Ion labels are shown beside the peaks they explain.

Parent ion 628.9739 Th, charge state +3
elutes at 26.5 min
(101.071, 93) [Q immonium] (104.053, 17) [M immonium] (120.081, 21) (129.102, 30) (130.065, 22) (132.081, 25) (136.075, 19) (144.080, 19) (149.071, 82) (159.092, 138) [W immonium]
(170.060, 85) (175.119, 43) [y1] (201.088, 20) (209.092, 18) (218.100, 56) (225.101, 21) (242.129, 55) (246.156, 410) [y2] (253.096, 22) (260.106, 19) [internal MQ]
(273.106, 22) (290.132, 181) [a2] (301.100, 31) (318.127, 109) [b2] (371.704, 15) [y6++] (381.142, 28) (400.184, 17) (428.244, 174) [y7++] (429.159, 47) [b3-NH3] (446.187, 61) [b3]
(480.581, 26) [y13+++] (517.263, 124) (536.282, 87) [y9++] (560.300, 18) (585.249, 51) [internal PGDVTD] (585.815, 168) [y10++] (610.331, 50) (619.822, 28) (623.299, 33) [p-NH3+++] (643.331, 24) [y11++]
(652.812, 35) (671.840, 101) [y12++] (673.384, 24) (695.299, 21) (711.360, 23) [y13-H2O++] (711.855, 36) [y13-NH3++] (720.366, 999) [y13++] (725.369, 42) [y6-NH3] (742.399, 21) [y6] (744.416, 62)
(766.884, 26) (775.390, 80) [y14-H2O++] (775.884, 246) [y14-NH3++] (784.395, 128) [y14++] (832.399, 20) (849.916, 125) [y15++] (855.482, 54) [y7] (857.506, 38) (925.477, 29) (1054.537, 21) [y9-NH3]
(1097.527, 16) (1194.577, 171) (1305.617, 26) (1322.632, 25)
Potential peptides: {"WMQPGDVTDIPRQDAR": "99%"}
Mods: none | Molecular formula: C80H125N25O26S | Theoretical neutral mass: 1883.8948 Da | Share of listed intensity explained: 73% | Backbone bonds with an ion: 11 of 15 | Protein match: TonB-dependent receptor plug (Celly_0667, F0RBA0) | Location: 982-997

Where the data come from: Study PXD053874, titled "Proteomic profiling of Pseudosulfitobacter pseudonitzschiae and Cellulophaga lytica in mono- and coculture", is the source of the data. Species listed for the study: Cellulophaga lytica and Pseudosulfitobacter pseudonitzschiae. Sample conditions: material: cells from agar colonies; medium: RMAR agar (1.2% agar). For digestion, trypsin was used. MS/MS on Orbitrap Exploris 480, fragmentation by HCD.